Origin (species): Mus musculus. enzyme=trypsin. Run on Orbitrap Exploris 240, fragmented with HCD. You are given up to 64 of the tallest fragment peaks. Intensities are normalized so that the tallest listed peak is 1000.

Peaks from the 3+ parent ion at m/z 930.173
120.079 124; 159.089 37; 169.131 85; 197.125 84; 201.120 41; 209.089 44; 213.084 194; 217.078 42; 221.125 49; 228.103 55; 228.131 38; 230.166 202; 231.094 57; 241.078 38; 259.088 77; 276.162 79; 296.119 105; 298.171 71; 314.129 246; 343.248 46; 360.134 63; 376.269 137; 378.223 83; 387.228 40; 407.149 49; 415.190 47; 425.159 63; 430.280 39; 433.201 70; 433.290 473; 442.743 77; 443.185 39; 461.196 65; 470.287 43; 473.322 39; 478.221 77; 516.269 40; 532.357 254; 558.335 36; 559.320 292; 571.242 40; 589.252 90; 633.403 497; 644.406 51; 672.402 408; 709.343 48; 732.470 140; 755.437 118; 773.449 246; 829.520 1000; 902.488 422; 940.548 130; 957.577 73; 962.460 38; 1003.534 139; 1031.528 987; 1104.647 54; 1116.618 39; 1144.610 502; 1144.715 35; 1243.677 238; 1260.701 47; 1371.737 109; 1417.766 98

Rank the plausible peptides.
[+229.1629]-LSEITEELVQPDTFQPVTVGK[+229.1629]
ID confidence: 99%

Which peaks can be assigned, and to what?
120.079 -> F immonium; 169.131 -> internal PV-CO; 197.125 -> internal PV; 201.120 -> internal VT; 213.084 -> internal PD; 217.078 -> internal SE; 228.131 -> internal VQ; 230.166 -> whole tag; 231.094 -> internal TE; 241.078 -> internal EE-H2O; 259.088 -> internal EE; 296.119 -> internal PDT-H2O; 298.171 -> internal PVT; 314.129 -> internal PDT; 343.248 -> b1; 360.134 -> internal TEE; 376.269 -> y1; 430.280 -> b2; 433.290 -> y2; 461.196 -> internal PDTF; 470.287 -> y7-H2O 2+; 532.357 -> y3; 559.320 -> b3; 589.252 -> internal PDTFQ; 633.403 -> y4; 644.406 -> a4; 672.402 -> b4; 732.470 -> y5; 755.437 -> b5-H2O; 773.449 -> b5; 829.520 -> y6; 902.488 -> b6; 940.548 -> y7-NH3; 957.577 -> y7; 1003.534 -> a7; 1031.528 -> b7; 1104.647 -> y8; 1116.618 -> a8; 1144.610 -> b8; 1243.677 -> b9; 1371.737 -> b10; 1417.766 -> y11

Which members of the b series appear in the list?
b1, b2, b3, b4, b5, b6, b7, b8, b9 and b10.

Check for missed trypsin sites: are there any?
None.